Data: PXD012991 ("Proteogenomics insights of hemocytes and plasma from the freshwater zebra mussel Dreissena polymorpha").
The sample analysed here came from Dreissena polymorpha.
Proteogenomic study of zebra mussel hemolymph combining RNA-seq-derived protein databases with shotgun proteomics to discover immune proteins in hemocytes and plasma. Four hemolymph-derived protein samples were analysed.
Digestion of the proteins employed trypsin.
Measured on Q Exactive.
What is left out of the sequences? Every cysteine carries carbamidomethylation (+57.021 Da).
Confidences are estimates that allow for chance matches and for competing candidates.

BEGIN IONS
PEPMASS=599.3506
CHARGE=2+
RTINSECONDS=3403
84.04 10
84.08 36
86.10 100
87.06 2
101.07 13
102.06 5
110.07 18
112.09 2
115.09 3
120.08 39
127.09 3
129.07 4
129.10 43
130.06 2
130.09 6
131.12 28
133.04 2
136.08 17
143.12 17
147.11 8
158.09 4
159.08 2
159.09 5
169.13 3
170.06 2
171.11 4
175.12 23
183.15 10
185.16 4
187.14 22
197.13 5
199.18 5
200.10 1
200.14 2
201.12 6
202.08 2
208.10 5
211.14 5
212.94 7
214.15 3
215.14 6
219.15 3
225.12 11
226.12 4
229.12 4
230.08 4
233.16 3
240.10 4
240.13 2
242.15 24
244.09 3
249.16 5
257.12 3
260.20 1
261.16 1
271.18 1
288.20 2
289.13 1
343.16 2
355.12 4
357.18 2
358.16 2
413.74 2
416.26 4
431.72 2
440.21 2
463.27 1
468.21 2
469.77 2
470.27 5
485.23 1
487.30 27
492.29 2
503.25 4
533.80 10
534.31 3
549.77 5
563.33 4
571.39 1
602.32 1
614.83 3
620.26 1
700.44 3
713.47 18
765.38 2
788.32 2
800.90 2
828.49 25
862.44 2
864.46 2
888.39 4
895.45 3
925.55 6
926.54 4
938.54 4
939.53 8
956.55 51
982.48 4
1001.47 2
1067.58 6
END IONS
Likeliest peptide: LQQDLIAQIR
Estimated probability: 99%
Lower-ranked matches: n/a
Backbone bonds with an ion: 7 of 9
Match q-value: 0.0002
Species: Dreissena polymorpha
Peak annotations: Imm-Q-NH3 = 84.04, Imm-L/I = 86.10, Imm-Q = 101.07, Imm-R-NH3 = 112.09, y1-NH3 = 158.09, y1 = 175.12, AQ internal = 200.10, DL-CO internal = 201.12, a2 = 214.15, b2-NH3 = 225.12, DL internal = 229.12, b2 = 242.15, QD internal = 244.09, QQ internal = 257.12, y2-NH3 = 271.18, y2 = 288.20, QDL internal = 357.18, y3 = 416.26, b4-NH3 = 468.21, y8-H2O²⁺ = 469.77, y4-NH3 = 470.27, b4 = 485.23, y4 = 487.30, y9-H2O²⁺ = 533.80, y6 = 713.47, y7 = 828.49, y8-H2O = 938.54, y8-NH3 = 939.53, y8 = 956.55, y9-NH3 = 1067.58